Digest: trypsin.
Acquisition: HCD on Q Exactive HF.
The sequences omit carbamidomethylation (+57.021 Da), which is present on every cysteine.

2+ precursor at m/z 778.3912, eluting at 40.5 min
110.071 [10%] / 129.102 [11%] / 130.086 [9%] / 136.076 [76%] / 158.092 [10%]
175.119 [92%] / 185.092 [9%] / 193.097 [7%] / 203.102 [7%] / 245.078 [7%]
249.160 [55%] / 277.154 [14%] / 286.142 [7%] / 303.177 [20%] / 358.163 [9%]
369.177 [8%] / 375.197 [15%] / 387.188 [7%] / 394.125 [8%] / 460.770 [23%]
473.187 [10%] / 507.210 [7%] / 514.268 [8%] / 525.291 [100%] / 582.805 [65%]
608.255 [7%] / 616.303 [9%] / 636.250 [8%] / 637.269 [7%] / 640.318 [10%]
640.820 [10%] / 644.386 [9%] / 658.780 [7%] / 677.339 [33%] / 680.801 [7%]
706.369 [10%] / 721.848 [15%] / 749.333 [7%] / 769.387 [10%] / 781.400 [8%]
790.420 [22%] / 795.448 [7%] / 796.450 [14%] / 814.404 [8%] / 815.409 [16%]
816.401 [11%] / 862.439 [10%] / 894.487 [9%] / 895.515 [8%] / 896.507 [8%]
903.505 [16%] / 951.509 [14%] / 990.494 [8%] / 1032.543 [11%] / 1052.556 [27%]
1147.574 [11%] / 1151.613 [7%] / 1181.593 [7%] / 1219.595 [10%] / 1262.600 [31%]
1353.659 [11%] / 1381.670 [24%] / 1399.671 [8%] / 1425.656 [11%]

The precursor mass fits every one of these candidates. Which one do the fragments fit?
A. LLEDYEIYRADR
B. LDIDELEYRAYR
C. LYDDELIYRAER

Choose C, LYDDELIYRAER. Tally of matched b and y ions: 3 for A, 4 for B and 13 for C.

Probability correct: 99%
Peak assignments: 136.076 [imm. Y]; 158.092 [y1-NH3+]; 175.119 [y1+]; 245.078 [internal DE]; 249.160 [a2+]; 277.154 [b2+]; 358.163 [internal DEL]; 375.197 [y3+]; 394.125 [internal YDD]; 460.770 [y7++]; 473.187 [internal DDEL]; 507.210 [b4+]; 514.268 [y4-NH3+]; 525.291 [y8++]; 582.805 [y9++]; 608.255 [a5+]; 636.250 [b5+]; 640.318 [y10++]; 640.820 [y10++ 13C]; 677.339 [y5-NH3+]; 721.848 [y11++]; 749.333 [b6+]; 769.387 [precursor-H2O++]; 790.420 [y6-NH3+]; 903.505 [y7-NH3+]; 1032.543 [y8-NH3+]; 1147.574 [y9-NH3+]; 1181.593 [b9+]; 1262.600 [y10-NH3+]; 1381.670 [b11+]; 1425.656 [y11-NH3+]